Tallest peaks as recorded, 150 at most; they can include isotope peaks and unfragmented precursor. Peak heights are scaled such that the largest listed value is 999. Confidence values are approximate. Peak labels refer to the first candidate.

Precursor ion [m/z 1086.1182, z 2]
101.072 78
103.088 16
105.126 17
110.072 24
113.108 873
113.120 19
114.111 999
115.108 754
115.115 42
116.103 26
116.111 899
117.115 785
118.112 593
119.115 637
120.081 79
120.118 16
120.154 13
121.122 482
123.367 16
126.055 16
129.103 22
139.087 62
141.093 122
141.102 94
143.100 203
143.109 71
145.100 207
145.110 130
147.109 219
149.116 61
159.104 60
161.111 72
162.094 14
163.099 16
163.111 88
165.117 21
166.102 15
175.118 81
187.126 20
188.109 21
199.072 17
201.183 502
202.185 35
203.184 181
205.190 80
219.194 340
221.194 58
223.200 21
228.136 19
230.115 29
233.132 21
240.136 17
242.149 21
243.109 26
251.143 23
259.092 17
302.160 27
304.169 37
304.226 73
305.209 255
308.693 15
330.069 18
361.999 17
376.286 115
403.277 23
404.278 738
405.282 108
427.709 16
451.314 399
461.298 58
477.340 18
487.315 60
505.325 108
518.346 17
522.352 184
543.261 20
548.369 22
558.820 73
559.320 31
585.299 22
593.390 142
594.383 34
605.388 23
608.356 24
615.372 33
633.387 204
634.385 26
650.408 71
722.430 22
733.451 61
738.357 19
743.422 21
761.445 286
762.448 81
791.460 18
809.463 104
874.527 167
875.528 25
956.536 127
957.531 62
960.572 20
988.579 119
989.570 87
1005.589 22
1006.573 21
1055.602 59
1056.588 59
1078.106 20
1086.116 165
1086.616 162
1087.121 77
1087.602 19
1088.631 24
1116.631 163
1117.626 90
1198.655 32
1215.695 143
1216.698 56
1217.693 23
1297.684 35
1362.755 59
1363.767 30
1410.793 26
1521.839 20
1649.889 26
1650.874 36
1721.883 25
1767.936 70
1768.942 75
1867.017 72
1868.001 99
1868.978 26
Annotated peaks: 451.314 (y(1)), 522.352 (y(2)), 593.390 (y(3)), 722.430 (y(4)), 809.463 (y(5)), 956.536 (y(6)), 1055.602 (y(7)), 1297.684 (y(9)), 1410.793 (y(10)), 1767.936 (y(13)), 404.278 (b(1)), 505.325 (b(2)), 633.387 (b(3)), 761.445 (b(4)), 874.527 (b(5)), 988.579 (b(6)), 1116.631 (b(7)), 1215.695 (b(8)), 1362.755 (b(9)), 1649.889 (b(12)), 791.460 (y(5)-H2O), 1521.839 (y(11)-NH3), 487.315 (b(2)-H2O), 615.372 (b(3)-H2O), 743.422 (b(4)-H2O), 1198.655 (b(8)-NH3), 376.286 (a(1)), 477.340 (a(2)), 605.388 (a(3)), 733.451 (a(4)), 960.572 (a(6)), 1088.631 (a(7)), 1086.116 (precursor 2+), 228.136 (LN internal), 230.115 (TQ internal), 242.149 (QL internal), 243.109 (NQ internal), 101.072 (imm Q), 305.209 (intact tag), 113.108 (reporter), 113.120 (reporter), 114.111 (reporter), 115.108 (reporter), 115.115 (reporter), 116.103 (reporter), 116.111 (reporter), 117.115 (reporter), 118.112 (reporter), 119.115 (reporter), 120.118 (reporter), 121.122 (reporter), 405.282 (b(1) iso1), 634.385 (b(3) iso1), 762.448 (b(4) iso1), 875.528 (b(5) iso1), 957.531 (y(6) iso1), 1086.616 (precursor 2+ iso1), 1087.121 (precursor 2+ iso2), 1117.626 (b(7) iso1), 1216.698 (b(8) iso1), 1217.693 (b(8) iso2), 1363.767 (b(9) iso1), 1768.942 (y(13) iso1)
Plausible peptides:
* [iTRAQ8plex]-VTQQLNQVFSEAAK[iTRAQ8plex], probability 99%
Elemental formula: C82[13C]14H159N25[15N]2O29; Precursor error: +0.5 ppm; Share of listed intensity explained: 73%; Bond coverage: 13 of 13; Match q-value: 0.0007; From protein: GMP reductase (PCOR1329_LOCUS67150, A0ABN9WGI8); Location: 97-110; Neutral mass: 2170.222 Da; Order not shown by the fragments: none

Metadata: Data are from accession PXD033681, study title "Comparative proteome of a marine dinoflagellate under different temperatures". The sample originates from Prorocentrum donghaiense. The study asks how temperature changes the proteome of the marine dinoflagellate Prorocentrum donghaiense. Cultures were acclimated semi-continuously at 19, 22, 25 and 28 °C, and two biological replicates per temperature were combined in one iTRAQ 8-plex set that was fractionated before LC-MS/MS. Sample details: material: cells; medium: K medium in filtered seawater (30 psu); itraq mix: 19, 22, 25 and 28 °C, two biological replicates each. Digestion: trypsin. Run on Q Exactive, fragmented with HCD.